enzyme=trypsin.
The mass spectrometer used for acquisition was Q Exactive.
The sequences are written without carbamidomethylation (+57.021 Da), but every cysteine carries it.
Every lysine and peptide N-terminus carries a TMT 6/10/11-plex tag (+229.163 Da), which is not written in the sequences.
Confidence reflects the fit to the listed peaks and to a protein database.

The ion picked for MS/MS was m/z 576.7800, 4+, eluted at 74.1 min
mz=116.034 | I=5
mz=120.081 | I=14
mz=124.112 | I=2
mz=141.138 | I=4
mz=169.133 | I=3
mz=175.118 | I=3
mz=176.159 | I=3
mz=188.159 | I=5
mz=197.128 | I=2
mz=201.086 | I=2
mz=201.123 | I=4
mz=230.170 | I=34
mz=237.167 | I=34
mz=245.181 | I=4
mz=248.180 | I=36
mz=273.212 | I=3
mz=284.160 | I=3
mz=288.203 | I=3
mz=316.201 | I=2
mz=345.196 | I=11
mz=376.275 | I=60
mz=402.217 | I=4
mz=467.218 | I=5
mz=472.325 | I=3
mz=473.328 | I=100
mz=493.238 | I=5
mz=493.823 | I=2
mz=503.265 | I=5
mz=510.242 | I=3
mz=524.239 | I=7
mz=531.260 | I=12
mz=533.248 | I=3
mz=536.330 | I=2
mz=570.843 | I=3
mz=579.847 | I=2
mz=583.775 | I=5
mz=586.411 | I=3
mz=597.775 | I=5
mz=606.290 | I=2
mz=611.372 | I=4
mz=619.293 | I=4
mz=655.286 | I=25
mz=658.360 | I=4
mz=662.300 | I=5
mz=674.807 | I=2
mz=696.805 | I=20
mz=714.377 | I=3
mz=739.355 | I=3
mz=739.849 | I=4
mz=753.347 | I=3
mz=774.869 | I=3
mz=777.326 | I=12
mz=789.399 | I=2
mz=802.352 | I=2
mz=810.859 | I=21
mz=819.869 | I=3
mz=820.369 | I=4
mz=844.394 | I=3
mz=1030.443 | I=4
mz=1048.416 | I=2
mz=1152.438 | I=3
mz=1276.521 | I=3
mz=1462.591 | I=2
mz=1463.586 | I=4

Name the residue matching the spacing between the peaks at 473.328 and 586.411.
gap=113.083; residue=leucine or isoleucine (L/I); residue mass=113.084

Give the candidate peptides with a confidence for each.
DGEMDRNFDT[+79.9663]LDLPK
Certainty: secure, 99%

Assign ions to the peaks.
473.328 -> y2, 376.275 -> y1, 237.167 -> y2++, 230.170 -> tag ion, 655.286 -> b9++, 810.859 -> b12-H3PO4++, 696.805 -> b10-H3PO4++, 120.081 -> immonium F, 531.260 -> b3, 777.326 -> b5, 345.196 -> b1, 524.239 -> b7++, 662.300 -> b4, 597.775 -> b8++, 467.218 -> b6++, 503.265 -> a3, 402.217 -> b2, 1030.443 -> b7-NH3, 586.411 -> y3, 753.347 -> b11-H3PO4++, 533.248 -> internal-DRNF

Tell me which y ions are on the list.
y1, y2 and y3.

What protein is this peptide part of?
Splicing regulator ARVCF (ARVCF, O00192), residues 633 to 647.

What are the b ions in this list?
b1, b2, b3, b4, b5, b6, b7, b8 and b9.

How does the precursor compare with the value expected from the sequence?
The m/z calculates to 576.7800, so the error is -0.1 ppm.